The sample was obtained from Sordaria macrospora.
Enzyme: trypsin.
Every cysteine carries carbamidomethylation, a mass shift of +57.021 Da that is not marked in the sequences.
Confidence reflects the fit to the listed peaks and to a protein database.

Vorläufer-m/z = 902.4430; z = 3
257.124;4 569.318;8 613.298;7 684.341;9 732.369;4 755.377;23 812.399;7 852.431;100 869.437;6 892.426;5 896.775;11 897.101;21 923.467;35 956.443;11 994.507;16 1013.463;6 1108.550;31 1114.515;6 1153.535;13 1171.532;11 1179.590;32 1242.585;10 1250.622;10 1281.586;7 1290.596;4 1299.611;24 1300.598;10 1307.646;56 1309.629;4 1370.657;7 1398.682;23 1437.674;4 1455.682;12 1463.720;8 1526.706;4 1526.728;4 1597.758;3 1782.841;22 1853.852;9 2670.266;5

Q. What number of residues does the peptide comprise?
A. It has 31 residues.

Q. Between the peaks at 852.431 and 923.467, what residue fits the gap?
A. Between the peaks lies a gap of 71.036, matching alanine (A), for which the residue mass is 71.037.

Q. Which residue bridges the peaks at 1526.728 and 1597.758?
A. Delta = 71.030; match: alanine (A) (residue mass 71.037).

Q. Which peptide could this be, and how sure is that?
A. RVGGGGEAAGGSGTGAGVGAANAAPGEHKER
Chance of being right: 0.99

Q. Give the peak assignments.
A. AAN internal (257.124) | y4 (569.318) | b7 (613.298) | b8 (684.341) | y15²⁺ (732.369) | b9 (755.377) | b10 (812.399) | y7 (852.431) | b11 (869.437) | precursor-NH3³⁺ (896.775) | y8 (923.467) | b12 (956.443) | y9 (994.507) | b13 (1013.463) | y10 (1108.550) | b14 (1114.515) | b15-H2O (1153.535) | b15 (1171.532) | y11 (1179.590) | b16 (1242.585) | y12 (1250.622) | b17-H2O (1281.586) | y13-NH3 (1290.596) | b17 (1299.611) | y13 (1307.646) | b18 (1398.682) | b19-H2O (1437.674) | b19 (1455.682) | y15 (1463.720) | b20 (1526.728) | b21 (1597.758) | b23 (1782.841) | b24 (1853.852)

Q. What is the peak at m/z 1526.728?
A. The peak at m/z 1526.728 is the ion b20, which here means the first 20 residues (RVGGGGEAAGGSGTGAGVGA), charge 1+.